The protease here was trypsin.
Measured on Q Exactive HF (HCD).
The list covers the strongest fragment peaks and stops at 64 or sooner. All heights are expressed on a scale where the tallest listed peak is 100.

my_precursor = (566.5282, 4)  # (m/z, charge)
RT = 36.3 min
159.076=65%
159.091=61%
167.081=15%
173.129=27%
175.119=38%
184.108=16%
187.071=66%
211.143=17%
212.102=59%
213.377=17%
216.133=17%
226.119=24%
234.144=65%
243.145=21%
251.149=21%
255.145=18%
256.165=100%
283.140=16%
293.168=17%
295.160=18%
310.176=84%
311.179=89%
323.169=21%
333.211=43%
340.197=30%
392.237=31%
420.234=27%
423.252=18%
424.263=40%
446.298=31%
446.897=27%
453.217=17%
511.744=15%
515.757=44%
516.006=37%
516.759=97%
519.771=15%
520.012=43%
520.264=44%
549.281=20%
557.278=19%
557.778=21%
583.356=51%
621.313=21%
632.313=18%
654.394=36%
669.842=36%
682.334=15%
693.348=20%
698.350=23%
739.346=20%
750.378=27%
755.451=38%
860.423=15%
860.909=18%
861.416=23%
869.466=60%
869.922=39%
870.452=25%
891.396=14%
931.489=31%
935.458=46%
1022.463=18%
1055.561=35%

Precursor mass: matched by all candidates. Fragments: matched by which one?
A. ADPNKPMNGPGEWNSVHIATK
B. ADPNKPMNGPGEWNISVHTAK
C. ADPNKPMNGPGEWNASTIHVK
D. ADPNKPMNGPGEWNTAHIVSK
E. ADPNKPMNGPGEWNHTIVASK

Candidate D. The b and y ion matches total 9 for A, 9 for B, 9 for C, 14 for D and 10 for E.

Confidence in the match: 0.99
Ion assignments: b2 (187.071), a2 (159.076), y2 (234.144), immonium W (159.091), internal GPG (212.102), y5 (583.356), y19 4+ 13C (520.264), y19 4+ (520.012), y3 (333.211), y7 (755.451), y6 (654.394), y12 2+ (669.842), y9 (1055.561), y4 (446.298), internal PNK (340.197), y12 3+ (446.897), y16-NH3 2+ 13C (861.416), y13 2+ (698.350), y11 2+ (621.313), b10 (1022.463), y16-NH3 2+ (860.909), y2-H2O (216.133), b10 2+ (511.744), internal PNKPMN (682.334), y9-NH3 2+ (519.771), y16-H2O 2+ (860.423)